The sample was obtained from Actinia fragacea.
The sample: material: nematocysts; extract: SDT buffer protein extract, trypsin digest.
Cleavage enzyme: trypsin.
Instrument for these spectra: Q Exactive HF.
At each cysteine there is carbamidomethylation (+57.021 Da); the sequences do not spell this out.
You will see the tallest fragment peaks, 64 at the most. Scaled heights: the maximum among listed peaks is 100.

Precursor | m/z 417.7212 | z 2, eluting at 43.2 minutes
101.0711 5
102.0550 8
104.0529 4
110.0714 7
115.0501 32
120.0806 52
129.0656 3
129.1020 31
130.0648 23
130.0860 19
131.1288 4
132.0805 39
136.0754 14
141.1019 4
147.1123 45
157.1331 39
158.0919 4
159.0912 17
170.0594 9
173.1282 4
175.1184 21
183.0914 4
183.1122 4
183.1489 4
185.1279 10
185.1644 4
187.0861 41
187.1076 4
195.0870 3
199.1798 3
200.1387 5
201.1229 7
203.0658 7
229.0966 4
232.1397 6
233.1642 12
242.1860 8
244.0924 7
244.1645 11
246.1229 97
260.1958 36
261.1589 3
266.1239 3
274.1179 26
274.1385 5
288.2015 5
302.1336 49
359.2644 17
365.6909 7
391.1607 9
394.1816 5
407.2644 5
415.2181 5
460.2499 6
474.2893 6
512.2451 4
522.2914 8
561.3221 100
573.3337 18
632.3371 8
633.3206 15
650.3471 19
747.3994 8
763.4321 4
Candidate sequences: {"SWSDVLK": 0.99}
Modifications: none; Chemical formula: C38H59N9O12; Calculated monoisotopic mass: 833.4283 Da; Precursor mass error: -0.6 ppm; Bond coverage: 6 of 6; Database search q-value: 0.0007; Source protein: Carboxylic ester hydrolase (LOC116299093, A0A6P8I6I9); Protein positions: 287-293
Fragment annotation: 129.1020: y1-H2O; 130.0860: y1-NH3; 147.1123: y1; 159.0912: imm W; 242.1860: y2-H2O; 246.1229: a2; 260.1958: y2; 274.1179: b2; 302.1336: int. SDV; 359.2644: y3; 365.6909: y6-NH3++; 415.2181: int. SDVL; 474.2893: y4; 561.3221: y5; 747.3994: y6